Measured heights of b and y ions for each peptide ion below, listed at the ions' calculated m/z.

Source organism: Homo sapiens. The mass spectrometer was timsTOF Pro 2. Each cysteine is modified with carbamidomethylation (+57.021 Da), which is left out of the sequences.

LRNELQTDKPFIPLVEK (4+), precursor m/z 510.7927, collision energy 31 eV
970.495 (Intensität 922) = b8
942.566 (Intensität 612) = y8
855.468 (Intensität 826) = b7
845.513 (Intensität 301) = y7
754.421 (Intensität 352) = b6
728.401 (Intensität 464) = b12++
707.901 (Intensität 856) = y12++
671.859 (Intensität 826) = b11++
626.362 (Intensität 922) = b5
598.325 (Intensität 622) = b10++
585.361 (Intensität 999) = y5
513.278 (Intensität 556) = b4
488.308 (Intensität 652) = y4
471.787 (Intensität 612) = y8++
384.235 (Intensität 800) = b3
375.224 (Intensität 658) = y3
276.155 (Intensität 535) = y2

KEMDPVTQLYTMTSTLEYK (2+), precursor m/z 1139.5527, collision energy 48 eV
1477.724 (Intensität 253) = y12
1042.524 (Intensität 999) = b9
929.440 (Intensität 823) = b8
740.383 (Intensität 274) = y6
700.333 (Intensität 865) = b6
504.212 (Intensität 900) = b4

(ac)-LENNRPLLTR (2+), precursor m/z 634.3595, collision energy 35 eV
992.552 (Intensität 616) = b8
879.468 (Intensität 328) = b7
766.384 (Intensität 457) = b6
669.331 (Intensität 391) = b5
599.388 (Intensität 409) = y5
389.251 (Intensität 999) = y3

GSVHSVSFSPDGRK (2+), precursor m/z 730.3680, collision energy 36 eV
992.516 (Intensität 950) = y9
888.421 (Intensität 344) = b9
806.416 (Intensität 917) = y7
659.347 (Intensität 999) = y6
468.220 (Intensität 786) = b5
360.235 (Intensität 704) = y3

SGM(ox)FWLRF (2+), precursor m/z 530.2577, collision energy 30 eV
915.455 (Intensität 793) = y6
768.419 (Intensität 608) = y5
738.328 (Intensität 452) = b6
621.351 (Intensität 999) = y4
439.165 (Intensität 357) = b4
435.271 (Intensität 843) = y3
322.187 (Intensität 514) = y2
292.096 (Intensität 647) = b3

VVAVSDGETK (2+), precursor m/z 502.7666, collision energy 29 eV
905.457 (Intensität 831) = y9
858.420 (Intensität 890) = b9
806.389 (Intensität 910) = y8
636.284 (Intensität 841) = y6
270.181 (Intensität 999) = b3

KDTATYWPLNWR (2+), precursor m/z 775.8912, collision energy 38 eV
1422.680 (Intensität 160) = y11
1307.653 (Intensität 372) = y10
1206.605 (Intensität 269) = y9
1190.584 (Intensität 372) = b10
1135.568 (Intensität 52) = y8
1076.541 (Intensität 292) = b9
1034.521 (Intensität 302) = y7
871.457 (Intensität 542) = y6
866.404 (Intensität 999) = b7
685.378 (Intensität 410) = y5
680.325 (Intensität 547) = b6
588.325 (Intensität 565) = y4
517.262 (Intensität 490) = b5
475.241 (Intensität 353) = y3
416.214 (Intensität 730) = b4
244.129 (Intensität 353) = b2

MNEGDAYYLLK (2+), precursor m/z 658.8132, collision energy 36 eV
1185.579 (Intensität 339) = y10
1071.536 (Intensität 347) = y9
942.493 (Intensität 510) = y8
770.445 (Intensität 451) = y6
699.408 (Intensität 497) = y5
536.344 (Intensität 999) = y4
375.133 (Intensität 351) = b3
373.281 (Intensität 639) = y3

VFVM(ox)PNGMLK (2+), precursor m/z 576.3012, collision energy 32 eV
1052.527 (Intensität 351) = y9
1005.490 (Intensität 372) = b9
905.458 (Intensität 494) = y8
806.390 (Intensität 240) = y7
659.354 (Intensität 841) = y6
448.259 (Intensität 999) = y4
346.213 (Intensität 340) = b3